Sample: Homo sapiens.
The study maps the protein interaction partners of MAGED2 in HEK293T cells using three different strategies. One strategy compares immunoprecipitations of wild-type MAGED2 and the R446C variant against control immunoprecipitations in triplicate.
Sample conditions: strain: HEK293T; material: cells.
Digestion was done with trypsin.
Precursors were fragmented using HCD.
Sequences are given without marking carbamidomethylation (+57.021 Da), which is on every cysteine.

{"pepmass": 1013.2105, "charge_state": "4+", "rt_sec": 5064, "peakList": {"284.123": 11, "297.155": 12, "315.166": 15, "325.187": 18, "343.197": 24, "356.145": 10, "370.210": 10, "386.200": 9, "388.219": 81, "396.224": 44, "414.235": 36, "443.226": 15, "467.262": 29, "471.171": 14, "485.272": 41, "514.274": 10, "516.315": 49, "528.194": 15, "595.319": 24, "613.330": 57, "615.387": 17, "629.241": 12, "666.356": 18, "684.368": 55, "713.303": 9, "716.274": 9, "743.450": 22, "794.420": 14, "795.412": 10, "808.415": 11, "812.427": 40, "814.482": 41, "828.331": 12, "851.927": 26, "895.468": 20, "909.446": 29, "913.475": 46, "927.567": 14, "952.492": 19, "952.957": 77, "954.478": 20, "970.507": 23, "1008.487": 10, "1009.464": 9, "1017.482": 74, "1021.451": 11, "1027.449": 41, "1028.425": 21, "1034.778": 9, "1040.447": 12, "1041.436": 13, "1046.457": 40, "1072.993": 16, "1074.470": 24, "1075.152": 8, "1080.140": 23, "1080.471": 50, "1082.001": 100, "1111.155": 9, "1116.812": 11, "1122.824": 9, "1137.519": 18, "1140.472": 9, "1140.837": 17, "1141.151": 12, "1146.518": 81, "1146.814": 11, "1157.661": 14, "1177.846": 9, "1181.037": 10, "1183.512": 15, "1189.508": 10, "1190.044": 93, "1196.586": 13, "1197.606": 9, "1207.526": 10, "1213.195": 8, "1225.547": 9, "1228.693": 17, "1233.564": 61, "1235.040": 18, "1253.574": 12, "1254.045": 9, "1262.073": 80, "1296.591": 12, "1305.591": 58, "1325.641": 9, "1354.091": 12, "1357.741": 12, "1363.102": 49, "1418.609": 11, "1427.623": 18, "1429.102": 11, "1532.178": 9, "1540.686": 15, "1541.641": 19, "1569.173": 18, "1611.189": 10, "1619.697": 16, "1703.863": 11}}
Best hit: AVATAAQAQTGPEEDSGSSEEESDSEEEAETLAQVKPSGK [99%]
Mods: none
Molecular formula: C163H261N45O75
Calculated monoisotopic mass: 4048.7993 Da
Mass error: +3.4 ppm
Source protein: Treacle protein (TCOF1, Q13428)
Location: 853-892
Residues the ladder does not order: A1-T4, P12-E13, E30-T31, P37-K40
Annotation: 388.22 y4, 516.32 y5, 615.39 y6, 743.45 y7, 814.48 y8, 927.57 y9, 1157.66 y11, 1228.69 y12, 1357.74 y13, 808.42 y15++, 851.93 y16++, 909.45 y17++, 952.96 y18++, 1017.48 y19++, 1082.00 y20++, 1146.52 y21++, 1190.04 y22++, 1233.56 y23++, 1262.07 y24++, 1305.59 y25++, 1363.10 y26++, 1427.62 y27++, 1540.69 y29++, 1027.45 y29+++, 1569.17 y30++, 1046.46 y30+++, 1619.70 y31++, 1080.14 y31+++, 1122.82 y32+++, 343.20 b4, 414.24 b5, 485.27 b6, 613.33 b7, 684.37 b8, 812.43 b9, 913.48 b10, 970.51 b11, 1196.59 b13, 1325.64 b14, 370.21 y4-H2O, 1008.49 y19-H2O++, 1072.99 y20-H2O++, 1137.52 y21-H2O++, 1181.04 y22-H2O++, 1253.57 y24-NH3++, 1296.59 y25-H2O++, 1354.09 y26-H2O++, 1418.61 y27-H2O++, 1532.18 y29-NH3++, 1611.19 y31-NH3++, 325.19 b4-H2O, 396.22 b5-H2O, 467.26 b6-H2O, 595.32 b7-H2O, 666.36 b8-H2O, 794.42 b9-H2O, 795.41 b9-NH3, 895.47 b10-H2O, 952.49 b11-H2O, 284.12 int GPE, 315.17 int ATAA, 356.15 int PEE, 471.17 int PEED, 1080.47 y31+++ isotope